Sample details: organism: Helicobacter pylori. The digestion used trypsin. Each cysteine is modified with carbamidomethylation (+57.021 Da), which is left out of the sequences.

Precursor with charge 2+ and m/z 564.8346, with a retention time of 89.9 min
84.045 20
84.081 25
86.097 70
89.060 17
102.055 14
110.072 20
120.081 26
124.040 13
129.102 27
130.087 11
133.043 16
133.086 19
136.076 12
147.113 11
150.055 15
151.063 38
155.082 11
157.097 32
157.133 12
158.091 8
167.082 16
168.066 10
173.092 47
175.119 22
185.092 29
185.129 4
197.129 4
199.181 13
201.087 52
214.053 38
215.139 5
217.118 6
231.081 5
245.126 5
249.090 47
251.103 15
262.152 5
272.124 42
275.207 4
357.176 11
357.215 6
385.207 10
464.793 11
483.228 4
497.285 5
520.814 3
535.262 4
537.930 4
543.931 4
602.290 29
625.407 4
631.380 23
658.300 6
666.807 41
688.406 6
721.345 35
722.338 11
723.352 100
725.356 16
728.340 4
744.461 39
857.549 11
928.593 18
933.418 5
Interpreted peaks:
immonium E-H2O 84.045
immonium K-NH3 84.081
immonium L/I 86.097
immonium E 102.055
y1-H2O 129.102
y1-NH3 130.087
y1 147.113
a2 173.092
b2 201.087
b3 272.124
y2 275.207
INE internal 357.176
a4 357.215
b4 385.207
y8++ 464.793
y5 631.380
y6 744.461
y7 857.549
y8 928.593
Match: AEAIINELKK, probability 99%
Formula: C50H89N13O16
Calculated mass: 1127.6550 Da
Matched intensity: 38%
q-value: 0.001
Observed mass: 1127.655 Da
Cleavage: one end was not made by the enzyme
Residues the ladder does not order: A1-E2, N6-L8